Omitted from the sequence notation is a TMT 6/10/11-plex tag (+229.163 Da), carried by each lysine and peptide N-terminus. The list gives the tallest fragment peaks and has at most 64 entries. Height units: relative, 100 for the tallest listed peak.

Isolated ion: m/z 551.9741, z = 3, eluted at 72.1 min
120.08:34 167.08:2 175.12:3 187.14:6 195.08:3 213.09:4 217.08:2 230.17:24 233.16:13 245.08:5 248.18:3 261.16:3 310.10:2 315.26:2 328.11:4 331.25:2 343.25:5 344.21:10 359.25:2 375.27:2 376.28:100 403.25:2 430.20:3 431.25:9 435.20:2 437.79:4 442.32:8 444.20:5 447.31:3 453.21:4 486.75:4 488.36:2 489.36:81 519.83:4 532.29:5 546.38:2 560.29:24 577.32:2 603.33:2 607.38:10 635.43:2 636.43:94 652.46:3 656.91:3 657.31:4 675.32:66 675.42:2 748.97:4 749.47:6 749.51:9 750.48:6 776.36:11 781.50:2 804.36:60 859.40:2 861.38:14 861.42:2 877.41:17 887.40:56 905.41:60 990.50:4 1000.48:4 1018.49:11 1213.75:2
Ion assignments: y1 +K at 376.28; y2 +L at 489.36; y3 +F at 636.43; y4 +I at 749.51; b1 +N at 344.21; b2 +S at 431.25; b3 +E at 560.29; b4 +D at 675.32; b5 +E at 804.36; b6 +T at 905.41; b7 +I at 1018.49; y1-NH3 at 359.25; y8-H2O 2+ at 603.33; b4-H2O at 657.31; b6-H2O at 887.40; b7-H2O at 1000.48; a2 at 403.25; a3 at 532.29; a5 at 776.36; a6 at 877.41; a7 at 990.50; SE internal at 217.08; IF-CO internal at 233.16; ED internal at 245.08; IF internal at 261.16; immonium F at 120.08; cleaved tag at 230.17
Candidate: NSEDETIFLK
ID confidence: 0.99
Monoisotopic mass: 1652.9027 Da
Precursor mass error: -1.3 ppm
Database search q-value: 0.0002
From protein: GEO11412p1 (Dmel\CG15201, Q9VZ24)
Protein's organism: Drosophila melanogaster
Residues the ladder does not order: none

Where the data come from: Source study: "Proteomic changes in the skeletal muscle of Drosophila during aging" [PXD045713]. Species of origin: Drosophila melanogaster. The sample: run type: fraction series; strain: w1118; material: thorax (skeletal muscle), male; mixed conditions: age 1 week and 8 weeks; fraction: 9. Cleavage enzyme: trypsin. Recorded with HCD fragmentation (instrument: Orbitrap Fusion).